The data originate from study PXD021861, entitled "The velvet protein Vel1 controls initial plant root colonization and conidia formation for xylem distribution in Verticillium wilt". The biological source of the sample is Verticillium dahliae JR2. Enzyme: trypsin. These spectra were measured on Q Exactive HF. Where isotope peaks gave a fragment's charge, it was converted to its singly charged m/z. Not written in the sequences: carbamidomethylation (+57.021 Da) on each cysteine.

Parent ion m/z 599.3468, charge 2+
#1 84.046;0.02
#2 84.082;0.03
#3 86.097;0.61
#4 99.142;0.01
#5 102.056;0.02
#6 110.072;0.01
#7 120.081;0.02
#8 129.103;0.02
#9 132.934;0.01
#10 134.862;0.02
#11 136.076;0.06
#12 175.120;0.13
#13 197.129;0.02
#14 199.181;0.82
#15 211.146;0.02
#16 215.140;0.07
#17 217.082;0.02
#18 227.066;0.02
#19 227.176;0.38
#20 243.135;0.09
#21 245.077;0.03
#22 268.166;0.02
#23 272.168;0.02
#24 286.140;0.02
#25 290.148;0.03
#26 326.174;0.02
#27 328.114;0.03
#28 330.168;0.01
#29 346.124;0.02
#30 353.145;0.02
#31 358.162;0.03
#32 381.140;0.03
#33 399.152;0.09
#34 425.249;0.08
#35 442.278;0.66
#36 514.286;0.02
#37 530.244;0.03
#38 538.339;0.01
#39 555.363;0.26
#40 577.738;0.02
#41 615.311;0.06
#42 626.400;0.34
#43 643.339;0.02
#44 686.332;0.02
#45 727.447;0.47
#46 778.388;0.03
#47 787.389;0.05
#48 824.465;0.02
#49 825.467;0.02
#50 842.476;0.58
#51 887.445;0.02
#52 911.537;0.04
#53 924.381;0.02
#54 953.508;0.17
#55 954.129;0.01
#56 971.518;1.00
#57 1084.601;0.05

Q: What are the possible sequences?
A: LLEDTALPAVR [99%]

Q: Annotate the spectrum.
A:
84.046 → imm(E-H2O)
86.097 → imm(L/I)
102.056 → imm(E)
175.120 → y1
199.181 → a2
211.146 → int(LP)
215.140 → int(LE-CO)
217.082 → int(DT)
227.066 → int(ED-H2O)
227.176 → b2
243.135 → int(LE)
245.077 → int(ED)
268.166 → int(PAV)
328.114 → int(EDT-H2O)
346.124 → int(EDT)
358.162 → int(LED)
425.249 → y4-NH3
442.278 → y4
538.339 → y5-NH3
555.363 → y5
626.400 → y6
727.447 → y7
824.465 → y8-H2O
842.476 → y8
953.508 → y9-H2O
971.518 → y9
1084.601 → y10